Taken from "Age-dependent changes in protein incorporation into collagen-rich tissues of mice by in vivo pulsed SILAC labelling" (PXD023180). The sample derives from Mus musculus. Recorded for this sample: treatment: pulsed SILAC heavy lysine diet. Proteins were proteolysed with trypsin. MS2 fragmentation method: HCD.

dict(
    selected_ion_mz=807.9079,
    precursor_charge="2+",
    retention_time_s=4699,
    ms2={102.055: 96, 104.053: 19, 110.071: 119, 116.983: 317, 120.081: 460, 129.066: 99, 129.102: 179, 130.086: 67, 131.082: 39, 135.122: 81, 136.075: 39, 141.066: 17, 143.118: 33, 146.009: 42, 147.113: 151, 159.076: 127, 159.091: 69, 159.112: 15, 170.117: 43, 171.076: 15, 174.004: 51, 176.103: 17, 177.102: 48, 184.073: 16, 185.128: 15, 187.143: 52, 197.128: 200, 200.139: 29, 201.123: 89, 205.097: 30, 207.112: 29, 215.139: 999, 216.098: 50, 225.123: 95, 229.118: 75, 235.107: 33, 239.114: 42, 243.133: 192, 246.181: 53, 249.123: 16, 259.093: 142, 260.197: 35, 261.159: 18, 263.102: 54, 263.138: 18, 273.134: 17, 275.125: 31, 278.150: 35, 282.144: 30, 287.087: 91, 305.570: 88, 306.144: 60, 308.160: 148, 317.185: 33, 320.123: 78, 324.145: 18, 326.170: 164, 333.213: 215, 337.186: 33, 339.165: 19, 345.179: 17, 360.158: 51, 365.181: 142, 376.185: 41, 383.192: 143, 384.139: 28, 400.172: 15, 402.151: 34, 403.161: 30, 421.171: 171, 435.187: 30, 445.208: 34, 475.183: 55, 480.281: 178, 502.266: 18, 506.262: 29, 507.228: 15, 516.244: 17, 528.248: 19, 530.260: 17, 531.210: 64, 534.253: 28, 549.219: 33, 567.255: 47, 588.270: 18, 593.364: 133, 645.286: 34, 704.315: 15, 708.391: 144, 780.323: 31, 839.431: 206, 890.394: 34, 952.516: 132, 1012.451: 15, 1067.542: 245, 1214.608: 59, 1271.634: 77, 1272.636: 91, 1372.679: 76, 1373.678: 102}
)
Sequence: EITGFDLMDLFSVK
Confidence: confident, 99%
Bonds covered: 12 of 13; Residues the ladder does not order: E1-I2
Ion assignments: 102.055 (a1) | 104.053 (imm(M)) | 120.081 (imm(F)) | 129.102 (y1-H2O) | 130.086 (y1-NH3) | 131.082 (int. TG-CO) | 141.066 (int. TG-H2O) | 147.113 (y1) | 159.076 (int. TG) | 177.102 (int. GF-CO) | 201.123 (int. DL-CO) | 205.097 (int. GF) | 207.112 (int. FS-CO) | 215.139 (a2) | 225.123 (b2-H2O) | 229.118 (int. DL) | 235.107 (int. FS) | 243.133 (b2) | 246.181 (y2) | 261.159 (int. LF) | 263.102 (int. FD) | 306.144 (int. TGF) | 320.123 (int. GFD) | 326.170 (b3-H2O) | 333.213 (y3) | 360.158 (int. DLM) | 376.185 (int. FDL) | 383.192 (b4-H2O) | 421.171 (int. TGFD) | 475.183 (int. DLMD) | 480.281 (y4) | 507.228 (int. FDLM) | 530.260 (b5-H2O) | 593.364 (y5) | 645.286 (b6-H2O) | 708.391 (y6) | 839.431 (y7) | 952.516 (y8) | 1067.542 (y9) | 1214.608 (y10) | 1271.634 (y11) | 1272.636 (y11 isotope) | 1372.679 (y12) | 1373.678 (y12 isotope)